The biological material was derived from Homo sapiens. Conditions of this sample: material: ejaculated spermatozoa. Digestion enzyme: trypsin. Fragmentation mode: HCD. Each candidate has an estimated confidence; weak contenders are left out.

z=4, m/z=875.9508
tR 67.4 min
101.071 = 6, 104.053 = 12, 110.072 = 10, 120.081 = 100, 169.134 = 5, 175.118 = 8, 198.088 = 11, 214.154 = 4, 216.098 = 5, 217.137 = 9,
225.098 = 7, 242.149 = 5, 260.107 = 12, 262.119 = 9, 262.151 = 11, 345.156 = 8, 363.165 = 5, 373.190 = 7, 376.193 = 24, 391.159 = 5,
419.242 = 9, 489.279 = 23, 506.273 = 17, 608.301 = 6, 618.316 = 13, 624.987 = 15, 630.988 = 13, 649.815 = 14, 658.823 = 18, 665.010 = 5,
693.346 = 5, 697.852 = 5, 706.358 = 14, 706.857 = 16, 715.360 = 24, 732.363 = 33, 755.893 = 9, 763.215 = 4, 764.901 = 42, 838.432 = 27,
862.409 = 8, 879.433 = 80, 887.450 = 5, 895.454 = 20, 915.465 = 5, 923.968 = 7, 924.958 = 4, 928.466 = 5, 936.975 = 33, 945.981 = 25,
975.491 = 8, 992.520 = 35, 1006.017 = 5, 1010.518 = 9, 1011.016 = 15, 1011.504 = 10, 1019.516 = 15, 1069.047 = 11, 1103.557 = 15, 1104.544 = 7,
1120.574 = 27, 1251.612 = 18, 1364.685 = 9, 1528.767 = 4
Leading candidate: APLHSPPSQHYTIVFNTFVLMQLFNEINSR
Confidence: firm, 99%
Modifications: none; Elemental formula: C161H242N42O44S; Theoretical neutral mass: 3499.7711 Da; Matched intensity: 90%; Bonds covered: 22 of 29; Source protein: Plasma membrane calcium-transporting ATPase 4 (ATP2B4, P23634); Location: 950-979; Organism: Homo sapiens
Peak assignments:
  120.081 imm F
  879.433 y7
  764.901 b14++
  992.520 y8
  936.975 b17-H2O++
  732.363 y6
  1120.574 y9
  838.432 b15++
  945.981 b17++
  376.193 y3
  715.360 b13++
  489.279 y4
  895.454 b16++
  658.823 b12++
  1251.612 y10
  506.273 b5
  706.857 b13-NH3++
  1103.557 y9-NH3
  1011.016 b18-H2O++ M+1
  1019.516 b18++
  706.358 b13-H2O++
  649.815 b12-H2O++
  630.988 b17+++
  618.316 y5
  260.107 int MQ
  104.053 imm M
  262.151 y2
  1069.047 b19++
  198.088 int SQ-H2O
  110.072 imm H
  1010.518 b18-H2O++
  262.119 int FN
  1364.685 y11
  755.893 b14-H2O++
  419.242 b4
  975.491 y8-NH3
  862.409 y7-NH3
  345.156 int FNT-H2O
  175.118 y1
  373.190 int LMQ
  225.098 int HS
  608.301 b11++
  101.071 imm Q
  216.098 int SQ
  915.465 b9
  391.159 int FNE
  363.165 int FNT
  242.149 int QL
  214.154 int QL-CO